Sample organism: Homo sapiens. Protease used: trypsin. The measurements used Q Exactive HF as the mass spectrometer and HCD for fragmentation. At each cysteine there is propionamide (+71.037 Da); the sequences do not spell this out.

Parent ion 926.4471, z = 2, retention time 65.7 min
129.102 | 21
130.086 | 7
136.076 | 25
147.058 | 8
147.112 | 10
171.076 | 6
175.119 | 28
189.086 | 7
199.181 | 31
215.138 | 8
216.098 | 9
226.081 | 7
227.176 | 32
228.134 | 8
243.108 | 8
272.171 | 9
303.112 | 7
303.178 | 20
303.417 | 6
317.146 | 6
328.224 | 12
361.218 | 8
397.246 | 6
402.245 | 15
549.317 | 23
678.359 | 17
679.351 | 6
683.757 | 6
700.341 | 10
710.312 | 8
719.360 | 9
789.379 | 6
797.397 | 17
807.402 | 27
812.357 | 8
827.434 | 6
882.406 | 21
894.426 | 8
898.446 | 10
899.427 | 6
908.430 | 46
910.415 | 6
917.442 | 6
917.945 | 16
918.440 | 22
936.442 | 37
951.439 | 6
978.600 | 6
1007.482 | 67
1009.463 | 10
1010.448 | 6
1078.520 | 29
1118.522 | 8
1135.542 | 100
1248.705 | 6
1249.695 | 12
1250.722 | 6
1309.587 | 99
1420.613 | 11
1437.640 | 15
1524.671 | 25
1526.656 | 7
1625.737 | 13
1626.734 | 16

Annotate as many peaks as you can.
| m/z | ion |
|---|---|
| 175.119 | y1 +R |
| 303.178 | y2 +Q |
| 402.245 | y3 +V |
| 549.317 | y4 +F |
| 678.359 | y5 +E |
| 807.402 | y6 +E |
| 936.442 | y7 +E |
| 1007.482 | y8 +A |
| 1078.520 | y9 +A |
| 1135.542 | y10 +G |
| 1309.587 | y11 +C |
| 1437.640 | y12 +Q |
| 1524.671 | y13 +S |
| 1625.737 | y14 +T |
| 227.176 | b2 +LL |
| 328.224 | b3 +T |
| 918.440 | y7-H2O |
| 1118.522 | y10-NH3 |
| 1420.613 | y12-NH3 |
| 397.246 | b4-H2O |
| 700.341 | b6-NH3 |
| 898.446 | b9-H2O |
| 899.427 | b9-NH3 |
| 199.181 | a2 |
| 917.442 | precursor-H2O++ |
| 917.945 | precursor-NH3++ |
| 171.076 | int TS-H2O |
| 189.086 | int TS |
| 215.138 | int LT |
| 216.098 | int SQ |
| 228.134 | int VQ |
| 303.112 | int QC |
| 317.146 | int TSQ |
| 1626.734 | y14 13C |

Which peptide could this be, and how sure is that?
LLTSQCGAAEEEFVQR (0.99)

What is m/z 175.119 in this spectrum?
The signal at m/z 175.119 is annotated y1: the last residue (R), charge 1+.

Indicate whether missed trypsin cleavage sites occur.
None.

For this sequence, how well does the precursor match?
The deviation from the calculated m/z of 926.4489 is -2.0 ppm.

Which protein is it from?
Small ribosomal subunit protein uS9m (MRPS9, P82933), residues 228 to 243.